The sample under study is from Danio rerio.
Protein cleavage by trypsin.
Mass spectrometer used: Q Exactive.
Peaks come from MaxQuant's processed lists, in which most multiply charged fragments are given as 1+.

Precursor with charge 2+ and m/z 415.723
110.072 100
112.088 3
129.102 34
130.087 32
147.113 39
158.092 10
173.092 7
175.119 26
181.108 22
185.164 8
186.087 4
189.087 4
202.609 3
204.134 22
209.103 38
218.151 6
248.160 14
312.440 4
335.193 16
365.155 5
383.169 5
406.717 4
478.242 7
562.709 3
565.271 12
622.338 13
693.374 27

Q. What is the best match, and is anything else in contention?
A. HASSISTK (0.99)

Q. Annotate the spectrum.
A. y1 = 147.113, y2 = 248.160, y3 = 335.193, y6 = 622.338, y7 = 693.374, b2 = 209.103, b4 = 383.169, y1-H2O = 129.102, y1-NH3 = 130.087, b4-H2O = 365.155, b5-H2O = 478.242, b6-H2O = 565.271, a2 = 181.108, prec-H2O 2+ = 406.717, internal-ST = 189.087, imm H = 110.072

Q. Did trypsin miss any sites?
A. No site was missed.

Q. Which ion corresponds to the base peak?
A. Peak m/z 110.072 -> imm H: the immonium ion of histidine.

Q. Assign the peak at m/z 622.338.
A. The annotation at m/z 622.338 is y6, which stands for the last 6 residues (SSISTK), charge 1+.